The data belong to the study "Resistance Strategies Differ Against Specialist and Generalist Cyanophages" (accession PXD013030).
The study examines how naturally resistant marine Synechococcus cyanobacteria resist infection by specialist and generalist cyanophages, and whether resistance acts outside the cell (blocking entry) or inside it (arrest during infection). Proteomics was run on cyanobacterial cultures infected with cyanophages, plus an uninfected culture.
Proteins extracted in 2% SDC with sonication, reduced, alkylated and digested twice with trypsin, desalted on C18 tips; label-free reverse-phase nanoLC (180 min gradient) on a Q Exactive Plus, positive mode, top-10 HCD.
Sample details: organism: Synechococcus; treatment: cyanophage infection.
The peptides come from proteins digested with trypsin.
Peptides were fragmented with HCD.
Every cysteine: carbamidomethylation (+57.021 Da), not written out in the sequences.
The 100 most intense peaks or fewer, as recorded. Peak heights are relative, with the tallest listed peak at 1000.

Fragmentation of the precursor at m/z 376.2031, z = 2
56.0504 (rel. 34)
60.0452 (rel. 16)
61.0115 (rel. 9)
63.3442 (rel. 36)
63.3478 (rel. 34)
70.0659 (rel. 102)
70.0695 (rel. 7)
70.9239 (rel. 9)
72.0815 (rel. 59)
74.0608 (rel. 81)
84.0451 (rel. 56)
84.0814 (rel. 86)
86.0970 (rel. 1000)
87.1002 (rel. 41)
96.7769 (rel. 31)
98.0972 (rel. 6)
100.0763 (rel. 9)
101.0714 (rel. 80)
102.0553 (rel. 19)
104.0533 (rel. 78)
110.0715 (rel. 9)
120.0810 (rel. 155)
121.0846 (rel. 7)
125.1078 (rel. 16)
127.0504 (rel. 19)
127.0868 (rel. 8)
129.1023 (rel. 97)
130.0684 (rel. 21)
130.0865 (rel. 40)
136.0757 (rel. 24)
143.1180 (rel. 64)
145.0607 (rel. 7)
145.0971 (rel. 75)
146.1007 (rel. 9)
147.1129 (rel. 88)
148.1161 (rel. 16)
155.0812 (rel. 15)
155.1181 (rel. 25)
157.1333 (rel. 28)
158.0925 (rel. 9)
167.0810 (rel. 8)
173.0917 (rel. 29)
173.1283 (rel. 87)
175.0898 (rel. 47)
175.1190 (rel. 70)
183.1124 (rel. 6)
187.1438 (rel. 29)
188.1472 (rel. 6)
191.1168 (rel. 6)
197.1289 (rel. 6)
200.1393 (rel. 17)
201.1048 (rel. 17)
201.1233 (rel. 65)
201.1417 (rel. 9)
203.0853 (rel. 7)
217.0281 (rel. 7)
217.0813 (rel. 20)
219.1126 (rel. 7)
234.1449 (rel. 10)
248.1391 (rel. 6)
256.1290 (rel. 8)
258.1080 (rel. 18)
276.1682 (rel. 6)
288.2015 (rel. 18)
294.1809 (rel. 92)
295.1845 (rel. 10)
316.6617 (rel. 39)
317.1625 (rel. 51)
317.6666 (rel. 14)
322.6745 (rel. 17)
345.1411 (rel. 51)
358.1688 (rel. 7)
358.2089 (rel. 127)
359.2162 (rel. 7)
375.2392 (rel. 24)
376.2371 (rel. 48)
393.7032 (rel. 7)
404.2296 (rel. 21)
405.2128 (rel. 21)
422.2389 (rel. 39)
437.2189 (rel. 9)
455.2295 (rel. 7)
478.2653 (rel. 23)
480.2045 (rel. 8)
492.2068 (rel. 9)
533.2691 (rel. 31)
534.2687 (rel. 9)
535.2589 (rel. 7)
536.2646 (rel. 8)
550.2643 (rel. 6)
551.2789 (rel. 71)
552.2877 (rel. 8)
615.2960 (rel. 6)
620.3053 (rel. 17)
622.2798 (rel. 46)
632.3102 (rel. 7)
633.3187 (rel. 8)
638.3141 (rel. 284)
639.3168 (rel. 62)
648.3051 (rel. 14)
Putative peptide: ATTPFSK
Match confidence: 0.40
Competing matches: anything else (0.60)
Measured neutral mass: 750.392 Da
Marked peaks: immonium F 120.0810 | immonium P 70.0659 | y1-H2O 129.1023 | y1 147.1129 | immonium K-NH3 84.0814 | immonium T 74.0608 | a2 145.0971 | y1-NH3 130.0865 | b2 173.0917 | y4 478.2653 | y1 13C 148.1161 | immonium S 60.0452 | b2-H2O 155.0812 | y2 234.1449 | a2 13C 146.1007 | b3-H2O 256.1290 | immonium F 13C 121.0846